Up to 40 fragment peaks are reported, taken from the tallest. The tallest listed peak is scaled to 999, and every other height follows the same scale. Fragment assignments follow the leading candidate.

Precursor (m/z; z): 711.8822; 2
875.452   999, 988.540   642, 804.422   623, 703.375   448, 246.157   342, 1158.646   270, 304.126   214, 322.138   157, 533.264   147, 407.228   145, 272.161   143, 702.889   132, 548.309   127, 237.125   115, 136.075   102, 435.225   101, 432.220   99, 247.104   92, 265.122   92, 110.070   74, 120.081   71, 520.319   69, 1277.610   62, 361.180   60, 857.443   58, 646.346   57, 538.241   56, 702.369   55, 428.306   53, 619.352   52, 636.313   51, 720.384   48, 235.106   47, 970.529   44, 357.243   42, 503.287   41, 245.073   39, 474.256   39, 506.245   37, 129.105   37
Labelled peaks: 246.157 (y2), 361.180 (y3), 432.220 (y4), 533.264 (y5), 646.346 (y6), 703.375 (y7), 804.422 (y8), 875.452 (y9), 988.540 (y10), 1158.646 (y12), 265.122 (b2), 322.138 (b3), 435.225 (b4), 548.309 (b5), 619.352 (b6), 720.384 (b7), 857.443 (y9-H2O), 970.529 (y10-H2O), 247.104 (b2-H2O), 304.126 (b3-H2O), 702.369 (b7-H2O), 237.125 (a2), 407.228 (a4), 702.889 (precursor-H2O++), 272.161 (int TGL), 136.075 (immonium Y)
Possible peptides:
1. YTGLLATGLTADAR [almost certain]
Modifications: none; Precursor mass error: -1.1 ppm; Explained intensity: 88%; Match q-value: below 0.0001; Observed mass: 1421.750 Da; Residues the ladder does not order: Y1-T2, A13-R14

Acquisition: Embryos from imbibed half-grains were extracted in 8 M urea, digested with Lys-C and trypsin, and SDB-XC desalted. Phosphopeptides were enriched by HAMMOC titania tips and analysed by LC-MS/MS on a TripleTOF 5600. Sample conditions: organism: Hordeum vulgare; strain: Golden Promise; material: embryo; extract: phosphopeptide enrichment (HAMMOC, titania). The enzyme used for digestion was trypsin. Analysis was carried out on TripleTOF 5600.